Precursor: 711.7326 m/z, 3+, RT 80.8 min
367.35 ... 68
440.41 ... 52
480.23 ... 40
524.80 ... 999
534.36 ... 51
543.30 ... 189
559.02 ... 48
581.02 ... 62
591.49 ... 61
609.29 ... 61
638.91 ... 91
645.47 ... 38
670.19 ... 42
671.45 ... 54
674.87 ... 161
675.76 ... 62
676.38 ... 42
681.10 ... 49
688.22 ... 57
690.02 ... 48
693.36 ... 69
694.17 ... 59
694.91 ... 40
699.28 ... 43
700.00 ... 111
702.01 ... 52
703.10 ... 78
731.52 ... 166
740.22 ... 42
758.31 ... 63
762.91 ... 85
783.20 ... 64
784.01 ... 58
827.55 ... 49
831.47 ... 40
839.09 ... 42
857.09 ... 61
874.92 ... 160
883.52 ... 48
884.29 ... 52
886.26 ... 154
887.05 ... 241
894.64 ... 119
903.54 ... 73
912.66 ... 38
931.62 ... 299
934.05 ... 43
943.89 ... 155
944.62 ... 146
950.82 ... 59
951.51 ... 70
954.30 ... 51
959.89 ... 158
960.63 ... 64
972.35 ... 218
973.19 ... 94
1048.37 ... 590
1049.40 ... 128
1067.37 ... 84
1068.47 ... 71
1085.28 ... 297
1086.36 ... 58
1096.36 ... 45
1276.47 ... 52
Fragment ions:
y4+: 480.23
y9++: 524.80
b10++: 543.30
y5+: 609.29
y11++: 638.91
y12++: 688.22
b7-H2O+: 740.22
b7+: 758.31
b14++: 762.91
b16-H2O++: 874.92
y16++: 903.54
b9-H2O+: 954.30
y17++: 959.89
b9+: 972.35
b9+ iso1: 973.19
y9+: 1048.37
y9+ iso1: 1049.40
b10-H2O+: 1067.37
b10-H2O+ iso1: 1068.47
b10+: 1085.28
b10+ iso1: 1086.36
y11+: 1276.47
Peptide call: TILSNQTVDIPENVEITLK(+6.02)
Confidence: 99%
Could also be: none
PTMs: a heavy SILAC label on K19 | Formula: C87[13C]6H159N23O33 | Backbone bonds with an ion: 8 of 18 | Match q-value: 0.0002 | Neutral mass: 2132.176 Da | Residues the ladder does not order: T1-I2, S4-T7, P11-V14, I16-K19

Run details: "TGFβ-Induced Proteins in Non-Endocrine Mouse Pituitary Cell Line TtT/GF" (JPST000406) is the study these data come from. The sample was prepared from Mus musculus. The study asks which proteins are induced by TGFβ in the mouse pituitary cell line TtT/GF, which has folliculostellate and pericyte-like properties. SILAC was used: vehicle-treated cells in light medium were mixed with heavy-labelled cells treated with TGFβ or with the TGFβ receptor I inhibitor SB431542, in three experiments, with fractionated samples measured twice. Experimental condition: strain: TtT/GF; material: cultured cells; silac mix: vehicle (light) and TGFβ (heavy); fraction: fraction 3. Digestion of the proteins employed trypsin. The mass spectrometer used for acquisition was LTQ Orbitrap. The fragment scans are low resolution (about ±0.5 m/z).